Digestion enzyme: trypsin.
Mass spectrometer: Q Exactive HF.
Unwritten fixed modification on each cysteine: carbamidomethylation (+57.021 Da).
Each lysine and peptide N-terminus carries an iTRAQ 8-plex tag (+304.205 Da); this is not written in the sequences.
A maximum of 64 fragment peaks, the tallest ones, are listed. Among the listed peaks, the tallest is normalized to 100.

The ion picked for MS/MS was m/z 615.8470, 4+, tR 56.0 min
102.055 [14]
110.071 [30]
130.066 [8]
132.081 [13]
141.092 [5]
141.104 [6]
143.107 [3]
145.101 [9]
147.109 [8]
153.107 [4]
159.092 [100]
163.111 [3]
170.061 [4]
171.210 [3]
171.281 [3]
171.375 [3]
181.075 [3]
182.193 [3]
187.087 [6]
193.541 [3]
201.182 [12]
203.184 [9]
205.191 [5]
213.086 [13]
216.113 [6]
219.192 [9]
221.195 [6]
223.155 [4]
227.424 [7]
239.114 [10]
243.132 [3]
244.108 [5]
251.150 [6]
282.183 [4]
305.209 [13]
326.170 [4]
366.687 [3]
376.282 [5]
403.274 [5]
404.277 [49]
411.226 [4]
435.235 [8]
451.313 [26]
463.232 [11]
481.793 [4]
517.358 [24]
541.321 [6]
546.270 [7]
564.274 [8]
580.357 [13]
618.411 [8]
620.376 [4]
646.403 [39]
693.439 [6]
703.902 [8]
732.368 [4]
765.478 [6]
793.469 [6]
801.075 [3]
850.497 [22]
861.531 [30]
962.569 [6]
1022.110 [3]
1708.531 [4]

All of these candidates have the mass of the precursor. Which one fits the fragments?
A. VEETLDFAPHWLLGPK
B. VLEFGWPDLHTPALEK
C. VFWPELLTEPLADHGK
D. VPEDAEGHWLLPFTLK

B; VLEFGWPDLHTPALEK.

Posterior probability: 99%
Annotated peaks:
* 102.055 = immonium E
* 110.071 = immonium H
* 159.092 = immonium W
* 213.086 = int(PD)
* 216.113 = int(GW-CO)
* 223.155 = int(LH-CO)
* 239.114 = int(HT)
* 243.132 = int(LE)
* 244.108 = int(GW)
* 251.150 = int(LH)
* 305.209 = intact tag
* 326.170 = int(PDL)
* 376.282 = a1
* 404.277 = b1
* 451.313 = y1
* 481.793 = y6^2
* 517.358 = b2
* 541.321 = y7-H2O^2
* 564.274 = int(PDLHT)
* 580.357 = y2
* 618.411 = a3
* 646.403 = b3
* 693.439 = y3
* 703.902 = y10-H2O^2
* 765.478 = a4
* 793.469 = b4
* 850.497 = b5
* 861.531 = y5
* 962.569 = y6